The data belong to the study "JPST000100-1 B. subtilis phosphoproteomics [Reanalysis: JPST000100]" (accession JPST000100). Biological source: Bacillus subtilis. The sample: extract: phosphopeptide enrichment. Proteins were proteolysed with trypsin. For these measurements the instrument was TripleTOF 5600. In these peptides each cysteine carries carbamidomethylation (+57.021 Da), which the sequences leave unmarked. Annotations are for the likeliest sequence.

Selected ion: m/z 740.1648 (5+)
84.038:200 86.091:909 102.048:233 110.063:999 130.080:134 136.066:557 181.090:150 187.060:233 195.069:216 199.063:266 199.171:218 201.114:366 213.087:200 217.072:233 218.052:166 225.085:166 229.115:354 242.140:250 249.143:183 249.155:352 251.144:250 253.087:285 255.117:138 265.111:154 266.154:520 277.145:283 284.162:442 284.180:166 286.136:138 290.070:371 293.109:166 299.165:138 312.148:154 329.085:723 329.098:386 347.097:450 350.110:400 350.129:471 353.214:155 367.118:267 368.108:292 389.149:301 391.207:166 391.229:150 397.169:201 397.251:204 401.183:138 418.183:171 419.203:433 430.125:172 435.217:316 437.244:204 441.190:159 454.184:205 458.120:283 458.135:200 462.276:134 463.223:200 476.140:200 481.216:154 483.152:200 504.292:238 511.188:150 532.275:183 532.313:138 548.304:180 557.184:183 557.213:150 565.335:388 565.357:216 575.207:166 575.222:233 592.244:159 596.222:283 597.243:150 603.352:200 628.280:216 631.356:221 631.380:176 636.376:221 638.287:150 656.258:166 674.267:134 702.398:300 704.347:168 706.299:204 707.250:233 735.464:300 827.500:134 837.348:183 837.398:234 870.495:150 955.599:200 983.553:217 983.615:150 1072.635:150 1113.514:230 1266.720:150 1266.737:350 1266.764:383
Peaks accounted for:
- 329.10: b3-18
- 347.10: b3
- 397.25: y3
- 458.14: b4-18
- 476.14: b4
- 548.30: y5-17
- 557.21: b5-18
- 565.34: y5
- 575.21: b5
- 636.38: y6
- 656.26: b6-18
- 674.27: b6
- 735.46: y7
- 1072.64: y10
- 1266.74: y12
Sequence: EGCEVVETDLGEYILQIDDHDPPSHIVAPALHK (0.90)
Elemental formula: C162H250N42O55S
Error: +2.7 ppm
Share of listed intensity explained: 15%
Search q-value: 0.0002
Protein: Lactate utilization protein B (lutB, O07021)
Location: 129-161
Protein's organism: Bacillus subtilis
Precursor neutral mass: 3695.788 Da
Order taken from the database: E1-C3, E7-D21, S24-I26, P29-A30, L31-K33